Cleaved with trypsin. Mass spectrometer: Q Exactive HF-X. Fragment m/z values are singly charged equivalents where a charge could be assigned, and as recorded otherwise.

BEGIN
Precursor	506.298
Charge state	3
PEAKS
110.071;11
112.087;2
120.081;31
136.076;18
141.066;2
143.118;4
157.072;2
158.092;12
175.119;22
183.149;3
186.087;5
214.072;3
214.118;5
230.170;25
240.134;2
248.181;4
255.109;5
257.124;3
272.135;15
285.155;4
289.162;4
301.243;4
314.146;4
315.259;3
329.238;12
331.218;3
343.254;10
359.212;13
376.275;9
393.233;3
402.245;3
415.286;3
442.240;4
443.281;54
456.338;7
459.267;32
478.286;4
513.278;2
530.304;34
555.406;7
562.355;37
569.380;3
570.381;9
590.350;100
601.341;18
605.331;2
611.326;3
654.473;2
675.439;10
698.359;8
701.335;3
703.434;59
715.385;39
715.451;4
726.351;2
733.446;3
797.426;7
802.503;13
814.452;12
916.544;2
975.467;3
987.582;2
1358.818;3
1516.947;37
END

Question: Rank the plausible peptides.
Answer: [TMT6plex]-VNFLVNAAGINR [firm, 99%]

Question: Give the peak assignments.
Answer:
m/z 112.087: imm R-NH3
m/z 120.081: imm F
m/z 158.092: y1-NH3
m/z 175.119: y1
m/z 186.087: int. NA
m/z 214.118: int. VN
m/z 230.170: intact tag
m/z 257.124: int. NAA
m/z 272.135: y2-NH3
m/z 285.155: int. VNA
m/z 289.162: y2
m/z 301.243: a1
m/z 314.146: int. NAAG
m/z 329.238: b1
m/z 402.245: y3
m/z 415.286: a2
m/z 442.240: y4-NH3
m/z 443.281: b2
m/z 459.267: y4
m/z 513.278: y5-NH3
m/z 530.304: y5
m/z 562.355: a3
m/z 590.350: b3
m/z 601.341: y6
m/z 675.439: a4
m/z 698.359: y7-NH3
m/z 703.434: b4
m/z 715.385: y7
m/z 797.426: y8-NH3
m/z 802.503: b5
m/z 814.452: y8
m/z 916.544: b6
m/z 987.582: b7